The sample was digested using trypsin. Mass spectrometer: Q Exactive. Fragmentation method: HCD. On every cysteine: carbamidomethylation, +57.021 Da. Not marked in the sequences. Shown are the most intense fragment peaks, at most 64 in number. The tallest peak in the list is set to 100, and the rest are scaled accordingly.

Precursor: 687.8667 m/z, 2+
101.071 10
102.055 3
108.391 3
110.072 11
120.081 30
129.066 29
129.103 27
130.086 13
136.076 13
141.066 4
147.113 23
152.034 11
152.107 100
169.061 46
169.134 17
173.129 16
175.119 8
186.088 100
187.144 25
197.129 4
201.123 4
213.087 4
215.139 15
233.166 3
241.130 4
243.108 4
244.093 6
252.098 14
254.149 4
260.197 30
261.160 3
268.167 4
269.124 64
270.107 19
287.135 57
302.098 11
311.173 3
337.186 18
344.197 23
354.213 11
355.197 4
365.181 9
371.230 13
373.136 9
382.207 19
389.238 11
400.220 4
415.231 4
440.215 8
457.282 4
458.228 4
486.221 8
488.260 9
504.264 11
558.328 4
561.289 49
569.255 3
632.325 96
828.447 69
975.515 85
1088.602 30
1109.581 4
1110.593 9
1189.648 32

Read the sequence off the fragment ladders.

The neutral mass is 1373.719 Da for the 2+ precursor at m/z 687.8667.

With water plus a proton (19.018) as the starting point, the y ladder from the C-terminus reads:
y1 147.113: +128.095 = K
y2 260.197: +113.084 = L/I
y3 389.238: +129.041 = E
y4 504.264: +115.026 = D
y5 561.289: +57.025 = G
y6 632.325: +71.036 = A
y? 828.447: +196.122 = a gap, perhaps P + V
y? 975.515: +147.068 = F
y? 1088.602: +113.087 = L/I
y? 1189.648: +101.046 = T
Going from the last y ion to the whole peptide (MH+): 185.08 = a gap, perhaps A + N, or G + Q

b ladder, starting at 1.007 for a proton, read from the N-terminus:
b2 186.088: +185.081 = a gap, perhaps A + N, or G + Q
b3 287.135: +101.047 = T
b4 400.220: +113.085 = L/I

From these steps alone: {185.081}TLF{196.122}AGDELK. Read L as L or I.

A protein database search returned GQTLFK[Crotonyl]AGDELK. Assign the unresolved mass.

GQ accounts for the 185.081 gap (calc. 185.080).
K[Crotonyl] accounts for the 196.122 gap (calc. 196.121).
The peptide's calculated mass is 1373.719 Da.

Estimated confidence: near certain
Ions assigned: immonium Q (101.07), immonium E (102.06), immonium F (120.08), internal AG (129.07), y1-H2O (129.10), y1-NH3 (130.09), y1 (147.11), b2-NH3 (169.06), b2 (186.09), internal TL-CO (187.14), internal TL-H2O (197.13), internal TL (215.14), internal LF-CO (233.17), internal AGD (244.09), y2 (260.20), internal LF (261.16), internal K[Crotonyl]A (268.17), b3-H2O (269.12), b3-NH3 (270.11), b3 (287.14), internal GDE (302.10), internal FK[Crotonyl] (344.20), y3-H2O (371.23), internal AGDE (373.14), b4-H2O (382.21), y3 (389.24), b4 (400.22), internal FK[Crotonyl]A (415.23), internal K[Crotonyl]AGD (440.22), internal LFK[Crotonyl] (457.28), y8++ (488.26), y4 (504.26), internal TLFK[Crotonyl] (558.33), y5 (561.29), y6 (632.33), y7 (828.45), y8 (975.52), y9 (1088.60), y10 (1189.65)